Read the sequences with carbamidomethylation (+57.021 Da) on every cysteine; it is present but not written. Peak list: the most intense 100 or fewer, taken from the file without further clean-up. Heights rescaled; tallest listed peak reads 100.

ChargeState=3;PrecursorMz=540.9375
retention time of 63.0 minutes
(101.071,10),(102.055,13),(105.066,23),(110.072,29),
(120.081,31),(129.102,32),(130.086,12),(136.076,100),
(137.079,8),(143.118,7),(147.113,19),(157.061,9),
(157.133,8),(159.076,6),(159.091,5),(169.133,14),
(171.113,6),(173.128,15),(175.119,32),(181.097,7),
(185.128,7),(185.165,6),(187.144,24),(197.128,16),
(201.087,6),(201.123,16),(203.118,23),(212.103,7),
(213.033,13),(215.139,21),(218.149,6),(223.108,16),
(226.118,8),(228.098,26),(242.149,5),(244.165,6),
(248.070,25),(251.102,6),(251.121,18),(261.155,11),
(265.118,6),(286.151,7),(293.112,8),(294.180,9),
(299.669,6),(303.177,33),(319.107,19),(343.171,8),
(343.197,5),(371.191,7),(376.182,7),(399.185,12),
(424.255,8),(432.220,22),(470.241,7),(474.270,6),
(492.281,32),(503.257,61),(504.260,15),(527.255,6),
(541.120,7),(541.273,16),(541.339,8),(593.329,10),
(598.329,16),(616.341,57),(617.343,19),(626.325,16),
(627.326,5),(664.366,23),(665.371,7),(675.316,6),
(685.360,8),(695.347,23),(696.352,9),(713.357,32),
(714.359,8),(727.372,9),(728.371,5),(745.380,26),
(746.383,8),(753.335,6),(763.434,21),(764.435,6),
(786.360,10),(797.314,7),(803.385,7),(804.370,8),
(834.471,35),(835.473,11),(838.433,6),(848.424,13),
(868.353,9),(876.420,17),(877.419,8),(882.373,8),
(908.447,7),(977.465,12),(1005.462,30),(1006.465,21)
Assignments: 175.119 y1 | 303.177 y2 | 432.220 y3 | 503.257 y4 | 616.341 y5 | 745.380 y6 | 908.447 y7 | 343.171 b3 | 527.255 b5 | 626.325 b6 | 713.357 b7 | 876.420 b8 | 1005.462 b9 | 286.151 y2-NH3 | 598.329 y5-H2O | 299.669 y5-H2O++ | 727.372 y6-H2O | 977.465 y8-H2O | 212.103 b4-NH3++ | 695.347 b7-H2O | 159.076 a2 | 685.360 a7 | 848.424 a8 | 371.191 internal PSVS | 101.071 Imm-Q | 102.055 Imm-E | 136.076 Imm-Y | 137.079 Imm-Y isotope | 504.260 y4 isotope | 617.343 y5 isotope | 627.326 b6 isotope | 696.352 b7-H2O isotope | 714.359 b7 isotope | 728.371 y6-H2O isotope | 746.383 y6 isotope | 877.419 b8 isotope | 1006.465 b9 isotope
Potential peptides:
1. GERPSVSYELAEQR 0.99
Calculated monoisotopic mass: 1619.7903 Da
Matched intensity: 46%
Neutral mass: 1619.791 Da
Order taken from the database: G1-R3, P4-S5

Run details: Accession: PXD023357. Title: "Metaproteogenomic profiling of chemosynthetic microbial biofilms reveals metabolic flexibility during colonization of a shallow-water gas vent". Recorded for this sample: organism: microbial mat metagenome (Epsilon- and Gammaproteobacteria); material: filamentous microbial biofilm; setting: shallow-water marine gas vent, about 3 m depth; extract: total protein, Laemmli buffer and urea, in-gel trypsin digest; method: label-free nanoLC-MS/MS, C18, Q Exactive HF, data-dependent acquisition. The proteins had been digested by trypsin.